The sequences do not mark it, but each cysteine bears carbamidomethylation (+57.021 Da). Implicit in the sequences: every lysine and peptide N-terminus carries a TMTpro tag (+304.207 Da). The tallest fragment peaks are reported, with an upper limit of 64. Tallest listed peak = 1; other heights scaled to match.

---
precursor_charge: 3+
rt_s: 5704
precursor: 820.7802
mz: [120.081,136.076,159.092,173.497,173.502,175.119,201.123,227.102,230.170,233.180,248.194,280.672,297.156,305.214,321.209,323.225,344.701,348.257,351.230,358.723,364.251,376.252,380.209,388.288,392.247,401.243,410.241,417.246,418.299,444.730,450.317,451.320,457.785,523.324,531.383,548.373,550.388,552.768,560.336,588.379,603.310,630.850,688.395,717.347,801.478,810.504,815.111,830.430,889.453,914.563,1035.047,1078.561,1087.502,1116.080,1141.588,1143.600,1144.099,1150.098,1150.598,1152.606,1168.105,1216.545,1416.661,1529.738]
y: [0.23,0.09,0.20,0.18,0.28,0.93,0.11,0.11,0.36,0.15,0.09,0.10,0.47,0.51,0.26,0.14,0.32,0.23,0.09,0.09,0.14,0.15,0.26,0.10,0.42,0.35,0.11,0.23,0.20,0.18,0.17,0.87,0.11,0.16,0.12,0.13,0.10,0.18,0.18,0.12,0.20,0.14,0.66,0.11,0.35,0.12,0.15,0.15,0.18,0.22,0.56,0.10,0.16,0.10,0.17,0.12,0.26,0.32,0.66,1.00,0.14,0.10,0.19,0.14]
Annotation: {"175.119": "y1", "417.246": "y3", "603.310": "y5", "380.209": "y6 2+", "444.730": "y7 2+", "552.768": "y9 2+", "717.347": "y12 2+", "830.430": "y14 2+", "1035.047": "y18 2+", "392.247": "b1", "560.336": "b3", "688.395": "b4", "801.478": "b5", "914.563": "b6", "1087.502": "y9-NH3", "1216.545": "y10-NH3", "1416.661": "y12-NH3", "1529.738": "y13-NH3", "364.251": "a1", "815.111": "p-NH3 3+", "297.156": "int PAQ", "410.241": "int PAQI", "523.324": "int PAQIL", "305.214": "tag ion"}
Rank 1: SPAQILISLESEERGELER (very high)
Precursor error: -0.2 ppm
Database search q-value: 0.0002
From protein: Dystrophin (Dmd, P11530)
Position in protein: 3482-3500
Taxon: Rattus norvegicus
Residues the ladder does not order: P2-A3, S8-E10, S11-E12, G15-E16, L17-E18

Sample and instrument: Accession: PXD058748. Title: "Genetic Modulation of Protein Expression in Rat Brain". The specimen is from Rattus norvegicus. Recorded for this sample: material: whole brain. Protein digestion was performed with trypsin. Setup: Orbitrap Fusion, HCD.